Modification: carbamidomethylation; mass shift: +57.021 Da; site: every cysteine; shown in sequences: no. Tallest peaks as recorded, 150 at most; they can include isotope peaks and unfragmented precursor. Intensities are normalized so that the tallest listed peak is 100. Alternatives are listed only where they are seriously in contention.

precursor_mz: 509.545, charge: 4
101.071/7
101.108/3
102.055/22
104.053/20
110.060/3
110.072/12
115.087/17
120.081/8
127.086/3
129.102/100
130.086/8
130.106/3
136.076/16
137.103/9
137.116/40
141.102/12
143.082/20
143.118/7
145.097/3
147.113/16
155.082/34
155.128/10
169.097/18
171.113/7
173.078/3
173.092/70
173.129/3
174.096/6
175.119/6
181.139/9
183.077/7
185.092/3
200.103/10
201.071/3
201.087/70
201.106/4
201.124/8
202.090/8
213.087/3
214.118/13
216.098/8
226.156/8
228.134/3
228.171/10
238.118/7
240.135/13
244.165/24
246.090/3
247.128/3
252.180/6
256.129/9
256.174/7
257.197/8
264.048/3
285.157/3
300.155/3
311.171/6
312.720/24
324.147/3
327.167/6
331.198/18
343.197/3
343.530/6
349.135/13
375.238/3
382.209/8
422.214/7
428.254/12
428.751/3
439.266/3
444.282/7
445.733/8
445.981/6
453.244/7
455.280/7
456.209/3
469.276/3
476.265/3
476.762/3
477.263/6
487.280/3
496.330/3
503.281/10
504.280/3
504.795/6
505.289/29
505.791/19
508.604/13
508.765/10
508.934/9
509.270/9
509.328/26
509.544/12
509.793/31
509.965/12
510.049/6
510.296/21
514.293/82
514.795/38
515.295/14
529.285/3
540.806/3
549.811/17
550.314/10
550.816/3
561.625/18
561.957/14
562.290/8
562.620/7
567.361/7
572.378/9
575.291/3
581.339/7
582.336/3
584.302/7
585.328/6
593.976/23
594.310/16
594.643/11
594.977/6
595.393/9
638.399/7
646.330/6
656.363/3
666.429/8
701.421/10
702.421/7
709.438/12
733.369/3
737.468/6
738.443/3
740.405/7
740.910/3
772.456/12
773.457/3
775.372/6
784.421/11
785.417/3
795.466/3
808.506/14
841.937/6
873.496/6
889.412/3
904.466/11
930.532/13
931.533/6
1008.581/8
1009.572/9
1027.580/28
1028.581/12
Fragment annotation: 101.108 is imm K, 102.055 is imm E, 129.102 is y1-H2O, 130.086 is y1-NH3, 130.106 is y1-H2O isotope, 147.113 is y1, 173.092 is a2, 174.096 is a2 isotope, 183.077 is b2-H2O, 201.087 is b2, 202.090 is b2 isotope, 214.118 is internal AAA, 226.156 is y2-H2O, 238.118 is internal PGT-H2O, 240.135 is internal PAA, 244.165 is y2, 256.129 is internal PGT, 285.157 is internal AAAA, 300.155 is b3, 311.171 is internal PAAA, 327.167 is internal APGT, 331.198 is y3, 343.197 is y10+++, 382.209 is internal PAAAA, 428.254 is b4, 444.282 is y4, 453.244 is internal PAAAAA, 456.209 is internal PGTAE, 469.276 is b10++, 504.795 is b11++, 505.289 is precursor-NH3++++, 509.544 is precursor++++, 514.293 is y10++, 514.795 is y10++ isotope, 515.295 is y10++ 2nd isotope, 540.806 is y11-H2O++, 549.811 is y11++, 550.314 is y11++ isotope, 550.816 is y11++ 2nd isotope, 572.378 is y5, 584.302 is internal PGTAEK, 585.328 is y12++, 656.363 is y14++, 701.421 is y6, 702.421 is y6 isotope, 740.405 is y16++, 740.910 is y16++ isotope, 772.456 is y7, 773.457 is y7 isotope, 795.466 is b8, 873.496 is y8, 930.532 is y9, 931.533 is y9 isotope, 1008.581 is b11, 1009.572 is y10-H2O, 1027.580 is y10, 1028.581 is y10 isotope
Sequences that fit:
1. AEVKKPAAAAAPGTAEKLSPK (99%)
Mods: none | Matched intensity: 50% | Protein match: Serpin H1 (SERPINH1, P50454) | Residues: 19-39 | Protein's organism: Homo sapiens | Stretches of unproven order: A1-E2, P6-A7

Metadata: The biological source of the sample is Homo sapiens. SILAC-labelled cell lysates mixed, limited proteolysis with proteinase K followed by trypsin (double digestion) or trypsin only (single digestion); bottom-up LC-MS/MS on a Q Exactive, three technical injections per biological replicate. Sample details: strain: MCF-7; material: cell lysate; method: SILAC, Q Exactive; silac pair: MCF-7 vs MCF-7 control. Fragmentation used: HCD.